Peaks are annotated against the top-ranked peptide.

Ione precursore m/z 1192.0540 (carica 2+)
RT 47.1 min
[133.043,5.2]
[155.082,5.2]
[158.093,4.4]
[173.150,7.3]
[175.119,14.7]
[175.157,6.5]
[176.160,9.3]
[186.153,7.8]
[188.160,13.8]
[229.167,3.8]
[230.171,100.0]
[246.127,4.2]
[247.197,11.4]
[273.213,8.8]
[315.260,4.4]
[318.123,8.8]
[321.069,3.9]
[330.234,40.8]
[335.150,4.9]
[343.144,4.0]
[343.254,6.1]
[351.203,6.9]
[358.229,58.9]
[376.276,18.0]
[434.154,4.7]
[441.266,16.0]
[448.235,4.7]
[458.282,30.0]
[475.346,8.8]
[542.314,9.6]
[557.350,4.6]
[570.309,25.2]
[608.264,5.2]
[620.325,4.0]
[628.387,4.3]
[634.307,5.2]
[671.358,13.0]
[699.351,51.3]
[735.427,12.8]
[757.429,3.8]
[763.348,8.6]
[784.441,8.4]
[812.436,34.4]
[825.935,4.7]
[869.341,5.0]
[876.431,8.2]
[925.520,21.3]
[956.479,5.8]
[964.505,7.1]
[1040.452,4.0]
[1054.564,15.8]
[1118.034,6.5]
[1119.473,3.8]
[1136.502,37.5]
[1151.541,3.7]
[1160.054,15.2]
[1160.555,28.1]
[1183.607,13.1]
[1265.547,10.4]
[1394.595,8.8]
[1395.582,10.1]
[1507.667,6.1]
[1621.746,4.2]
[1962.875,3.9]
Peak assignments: {"175.119": "y1", "335.150": "y2", "448.235": "y3", "608.264": "y4", "869.341": "y6", "1136.502": "y9", "1265.547": "y10", "1394.595": "y11", "1507.667": "y12", "358.229": "b1", "634.307": "b3", "763.348": "b4", "876.431": "b5", "158.093": "y1-NH3", "318.123": "y2-NH3", "1119.473": "y9-NH3", "441.266": "b2-CH4SO", "570.309": "b3-CH4SO", "699.351": "b4-CH4SO", "812.436": "b5-CH4SO", "925.520": "b6-CH4SO", "1054.564": "b7-CH4SO", "1183.607": "b8-CH4SO", "330.234": "a1", "1160.054": "precursor-CH4SO++", "434.154": "int. C(+57.02)C(+57.02)I", "133.043": "C(cam) immonium", "230.171": "cleaved tag", "1160.555": "precursor-CH4SO++ M+1"}
Interpretation: (+229.16)-QM(+15.99)EELIEEPGLTC(+57.02)C(+57.02)IC(+57.02)R (confidence 0.99)
Mass error: +1.8 ppm; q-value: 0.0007; Protein's organism: Mus musculus; Measured neutral mass: 2382.093 Da

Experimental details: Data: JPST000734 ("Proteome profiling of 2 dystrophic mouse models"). The sample originates from Mus musculus. Protease: trypsin. The mass spectrometer used was Q Exactive, with HCD as the fragmentation method.